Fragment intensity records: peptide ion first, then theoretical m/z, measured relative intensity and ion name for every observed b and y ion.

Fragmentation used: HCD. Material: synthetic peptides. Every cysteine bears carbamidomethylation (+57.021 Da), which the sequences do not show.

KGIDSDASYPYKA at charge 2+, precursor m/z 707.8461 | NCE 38
- mz:1286.590 int:4 y12
- mz:1229.568 int:2 y11
- mz:1197.542 int:6 b11
- mz:1116.484 int:4 y10
- mz:1034.479 int:5 b10
- mz:1001.457 int:4 y9
- mz:937.426 int:52 b9
- mz:914.425 int:1 y8
- mz:799.398 int:3 y7
- mz:774.363 int:35 b8
- mz:728.361 int:3 y6
- mz:687.331 int:14 b7
- mz:641.329 int:9 y5
- mz:616.294 int:14 b6
- mz:599.275 int:3 b11++
- mz:501.267 int:6 b5
- mz:478.266 int:56 y4
- mz:414.235 int:18 b4
- mz:387.685 int:2 b8++
- mz:381.213 int:17 y3
- mz:344.169 int:1 b7++
- mz:299.208 int:14 b3
- mz:218.150 int:100 y2
- mz:186.124 int:9 b2

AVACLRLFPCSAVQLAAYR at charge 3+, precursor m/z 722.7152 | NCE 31
- mz:1445.739 int:7 b13
- mz:1346.671 int:13 b12
- mz:1275.634 int:5 b11
- mz:1235.620 int:24 y11
- mz:1188.602 int:5 b10
- mz:1138.567 int:12 y10
- mz:1048.051 int:1 y18++
- mz:998.516 int:97 y17++
- mz:996.513 int:2 b18++
- mz:978.537 int:35 y9
- mz:962.998 int:25 y16++
- mz:931.518 int:93 b8
- mz:891.505 int:22 y8
- mz:882.983 int:13 y15++
- mz:843.945 int:3 b15++
- mz:826.440 int:10 y14++
- mz:820.468 int:48 y7
- mz:787.403 int:4 b14++
- mz:784.450 int:24 b7
- mz:721.399 int:100 y6
- mz:691.848 int:3 y12++
- mz:673.839 int:7 b12++
- mz:671.366 int:11 b6
- mz:638.320 int:8 b11++
- mz:618.314 int:38 y11++
- mz:594.804 int:5 b10++
- mz:593.341 int:61 y5
- mz:569.787 int:2 y10++
- mz:514.789 int:5 b9++
- mz:480.257 int:62 y4
- mz:466.263 int:6 b8++
- mz:410.737 int:3 y7++
- mz:409.219 int:24 y3
- mz:402.181 int:3 b4
- mz:392.729 int:4 b7++
- mz:361.203 int:4 y6++
- mz:338.182 int:12 y2
- mz:336.187 int:5 b6++
- mz:242.150 int:12 b3
- mz:240.632 int:1 y4++
- mz:175.119 int:15 y1
- mz:171.113 int:43 b2

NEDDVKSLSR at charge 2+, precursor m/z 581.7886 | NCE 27
- mz:1048.527 int:3 y9
- mz:988.458 int:3 b9
- mz:919.484 int:100 y8
- mz:804.457 int:48 y7
- mz:788.342 int:3 b7
- mz:689.430 int:54 y6
- mz:590.362 int:91 y5
- mz:524.767 int:52 y9++
- mz:474.147 int:60 b4
- mz:462.267 int:93 y4
- mz:460.246 int:93 y8++
- mz:402.732 int:21 y7++
- mz:375.235 int:14 y3
- mz:359.120 int:20 b3
- mz:345.219 int:8 y6++
- mz:262.151 int:18 y2
- mz:244.093 int:64 b2
- mz:175.119 int:17 y1

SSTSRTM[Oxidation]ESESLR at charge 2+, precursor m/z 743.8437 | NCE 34
- mz:1312.568 int:13 b12
- mz:1199.484 int:12 b11
- mz:1112.452 int:23 b10
- mz:983.410 int:3 b9
- mz:968.435 int:20 y8
- mz:896.378 int:18 b8
- mz:867.388 int:10 y7
- mz:767.335 int:6 b7
- mz:720.352 int:29 y6
- mz:700.328 int:3 y12++
- mz:656.812 int:5 y11++
- mz:620.300 int:7 b6
- mz:606.288 int:6 y10++
- mz:600.246 int:5 b11++
- mz:591.310 int:65 y5
- mz:562.772 int:3 y9++
- mz:556.730 int:3 b10++
- mz:519.252 int:23 b5
- mz:504.278 int:8 y4
- mz:484.721 int:2 y8++
- mz:375.235 int:88 y3
- mz:363.151 int:3 b4
- mz:288.203 int:14 y2
- mz:276.119 int:3 b3
- mz:175.119 int:100 y1
- mz:175.071 int:14 b2

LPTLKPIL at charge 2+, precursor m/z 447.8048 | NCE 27
- mz:781.518 int:11 y7
- mz:763.508 int:4 b7
- mz:684.465 int:17 y6
- mz:650.424 int:3 b6
- mz:583.418 int:5 y5
- mz:553.371 int:3 b5
- mz:470.334 int:4 y4
- mz:425.276 int:1 b4
- mz:391.263 int:100 y7++
- mz:382.257 int:7 b7++
- mz:342.736 int:1 y6++
- mz:342.239 int:6 y3
- mz:325.715 int:4 b6++
- mz:312.192 int:2 b3
- mz:292.213 int:1 y5++
- mz:277.189 int:1 b5++
- mz:245.186 int:1 y2
- mz:211.144 int:8 b2
- mz:132.102 int:5 y1

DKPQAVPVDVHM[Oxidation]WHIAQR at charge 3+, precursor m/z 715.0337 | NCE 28
- mz:1504.748 int:2 y12
- mz:1094.531 int:4 y8
- mz:1049.563 int:4 b10
- mz:957.472 int:11 y7
- mz:950.494 int:61 b9
- mz:950.486 int:61 y16++
- mz:901.960 int:9 y15++
- mz:837.930 int:32 y14++
- mz:828.901 int:4 b14++
- mz:810.437 int:16 y6
- mz:802.412 int:20 y13++
- mz:760.372 int:2 b13++
- mz:752.878 int:100 y12++
- mz:704.351 int:4 y11++
- mz:667.332 int:7 b12++
- mz:654.817 int:5 y10++
- mz:639.346 int:19 b6
- mz:624.358 int:16 y5
- mz:597.303 int:52 y9++
- mz:593.814 int:5 b11++
- mz:547.769 int:15 y8++
- mz:540.278 int:5 b5
- mz:487.299 int:10 y4
- mz:479.240 int:5 y7++
- mz:469.241 int:2 b4
- mz:374.215 int:12 y3
- mz:341.182 int:1 b3
- mz:303.178 int:3 y2
- mz:244.129 int:19 b2
- mz:175.119 int:11 y1

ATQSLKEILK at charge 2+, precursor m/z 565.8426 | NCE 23
- mz:984.572 int:73 b9
- mz:958.593 int:39 y8
- mz:871.488 int:50 b8
- mz:830.535 int:93 y7
- mz:758.404 int:25 b7
- mz:743.503 int:17 y6
- mz:630.419 int:39 y5
- mz:530.324 int:48 y9++
- mz:502.324 int:23 y4
- mz:492.790 int:6 b9++
- mz:479.800 int:100 y8++
- mz:436.248 int:6 b8++
- mz:415.771 int:6 y7++
- mz:388.183 int:11 b4
- mz:373.281 int:13 y3
- mz:260.197 int:29 y2
- mz:173.092 int:17 b2
- mz:147.113 int:81 y1

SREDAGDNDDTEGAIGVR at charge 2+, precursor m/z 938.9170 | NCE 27
- mz:1702.715 int:12 b17
- mz:1504.651 int:8 y15
- mz:1433.541 int:9 b14
- mz:1389.624 int:50 y14
- mz:1318.587 int:11 y13
- mz:1305.483 int:26 b12
- mz:1146.539 int:95 y11
- mz:1075.392 int:75 b10
- mz:960.365 int:58 b9
- mz:917.469 int:67 y9
- mz:802.442 int:91 y8
- mz:731.295 int:100 b7
- mz:572.352 int:40 y6
- mz:559.247 int:8 b5
- mz:488.210 int:85 b4
- mz:373.183 int:10 b3
- mz:331.209 int:19 y3
- mz:175.119 int:20 y1